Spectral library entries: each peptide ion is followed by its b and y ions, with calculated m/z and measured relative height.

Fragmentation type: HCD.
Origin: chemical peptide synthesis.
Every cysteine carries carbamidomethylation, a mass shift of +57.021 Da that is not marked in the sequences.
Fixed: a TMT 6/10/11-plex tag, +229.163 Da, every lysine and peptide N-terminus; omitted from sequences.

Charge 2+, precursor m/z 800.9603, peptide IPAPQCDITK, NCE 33
343.2543 100 b1
376.2757 12 y1
440.3070 4 b2
477.3234 18 y2
497.2655 2 y6++
511.3441 15 b3
545.7919 44 y7++
581.3104 5 y8++
590.4075 21 y3
629.8368 20 y9++
705.4344 5 y4
736.4555 2 b5
865.4651 13 y5
1011.5131 7 b7
1090.5764 34 y7
1161.6135 5 y8
1225.6448 2 b9
1258.6663 80 y9

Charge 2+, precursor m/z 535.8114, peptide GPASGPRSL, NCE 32
132.1019 7 y1
219.1339 31 y2
287.1917 45 b1
384.2444 2 b2
392.7192 3 y8++
426.7481 100 b7++
455.2816 34 b3
470.2641 37 b8++
472.2878 7 y4
529.3093 10 y5
542.3136 34 b4
599.3350 54 b5
616.3413 6 y6
687.3784 2 y7
696.3878 1 b6
784.4312 24 y8

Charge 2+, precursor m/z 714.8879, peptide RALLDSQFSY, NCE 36
182.0812 29 y1
269.1132 27 y2
386.2713 6 b1
399.7554 100 b5++
416.1816 2 y3
443.2714 18 b6++
457.3084 3 b2
507.3007 73 b7++
570.3925 5 b3
580.8349 21 b8++
683.4766 5 b4
798.5035 31 b5
885.5355 14 b6
1013.5941 26 b7
1160.6625 3 b8
1247.6946 2 b9